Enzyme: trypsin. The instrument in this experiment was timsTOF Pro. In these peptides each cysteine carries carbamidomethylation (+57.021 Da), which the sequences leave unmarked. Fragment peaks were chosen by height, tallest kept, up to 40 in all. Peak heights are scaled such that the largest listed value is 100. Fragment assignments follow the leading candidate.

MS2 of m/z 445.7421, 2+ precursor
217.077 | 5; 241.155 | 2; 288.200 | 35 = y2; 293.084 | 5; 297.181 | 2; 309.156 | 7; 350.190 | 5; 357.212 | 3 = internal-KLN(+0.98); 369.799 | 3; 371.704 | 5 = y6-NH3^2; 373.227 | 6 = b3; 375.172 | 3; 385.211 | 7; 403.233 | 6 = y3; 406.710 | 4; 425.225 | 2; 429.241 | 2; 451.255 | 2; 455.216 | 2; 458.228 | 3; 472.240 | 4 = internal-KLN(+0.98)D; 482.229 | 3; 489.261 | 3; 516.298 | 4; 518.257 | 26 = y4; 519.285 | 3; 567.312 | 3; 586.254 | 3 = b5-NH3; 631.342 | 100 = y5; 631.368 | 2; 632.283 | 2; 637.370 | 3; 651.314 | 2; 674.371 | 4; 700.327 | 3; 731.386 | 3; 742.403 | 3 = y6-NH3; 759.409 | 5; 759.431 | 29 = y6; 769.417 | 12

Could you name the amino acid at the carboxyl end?
R = arginine.

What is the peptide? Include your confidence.
MKLN(+0.98)DLR
Confidence: 99%
Runners-up: none